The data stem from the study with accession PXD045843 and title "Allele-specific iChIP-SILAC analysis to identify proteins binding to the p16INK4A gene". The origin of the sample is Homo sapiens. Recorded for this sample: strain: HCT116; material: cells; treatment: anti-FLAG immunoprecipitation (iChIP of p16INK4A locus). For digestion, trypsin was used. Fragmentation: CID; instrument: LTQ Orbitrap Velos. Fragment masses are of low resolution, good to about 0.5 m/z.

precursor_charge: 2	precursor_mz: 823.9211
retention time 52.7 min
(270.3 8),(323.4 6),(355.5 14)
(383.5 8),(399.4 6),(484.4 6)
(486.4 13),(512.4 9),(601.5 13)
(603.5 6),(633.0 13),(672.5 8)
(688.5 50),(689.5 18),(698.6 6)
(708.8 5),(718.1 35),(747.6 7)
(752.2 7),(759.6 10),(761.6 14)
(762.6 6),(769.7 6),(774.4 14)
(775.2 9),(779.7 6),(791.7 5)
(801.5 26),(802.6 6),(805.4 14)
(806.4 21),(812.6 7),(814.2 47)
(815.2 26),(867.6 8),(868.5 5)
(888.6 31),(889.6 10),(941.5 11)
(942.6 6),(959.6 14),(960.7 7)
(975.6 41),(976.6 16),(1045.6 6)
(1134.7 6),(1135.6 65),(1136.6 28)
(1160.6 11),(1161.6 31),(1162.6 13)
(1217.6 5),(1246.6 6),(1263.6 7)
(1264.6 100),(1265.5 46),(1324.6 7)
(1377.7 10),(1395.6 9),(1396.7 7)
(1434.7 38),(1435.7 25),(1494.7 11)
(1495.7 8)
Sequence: VIGIEC[+57.0215]SSISDYAVK[+6.0201] [secure, 99%]
Theoretical neutral mass: 1645.8329 Da; Bonds covered: 14 of 14; From protein: Protein arginine N-methyltransferase 1 (PRMT1, Q99873); Neutral mass: 1645.828 Da; Stretches of unproven order: none
Peak identities: y3 = 323.4, y4 = 486.4, y5 = 601.5, y6 = 688.5, y7 = 801.5, y8 = 888.6, y9 = 975.6, y10 = 1135.6, y11 = 1264.6, y11++ = 633.0, y12 = 1377.7, y13 = 1434.7, y13++ = 718.1, y14++ = 774.4, b3 = 270.3, b4 = 383.5, b5 = 512.4, b6 = 672.5, b7 = 759.6, b9 = 959.6, b11 = 1161.6, b12 = 1324.6, b13 = 1395.6, b14 = 1494.7, y11-H2O = 1246.6, b9-H2O = 941.5, a4 = 355.5, a5 = 484.4, y6 M+1 = 689.5, y7 M+1 = 802.6, y8 M+1 = 889.6, b9-H2O M+1 = 942.6, b9 M+1 = 960.7, y9 M+1 = 976.6, y10 M+1 = 1136.6, b11 M+1 = 1162.6, y11 M+1 = 1265.5, b13 M+1 = 1396.7, y13 M+1 = 1435.7, b14 M+1 = 1495.7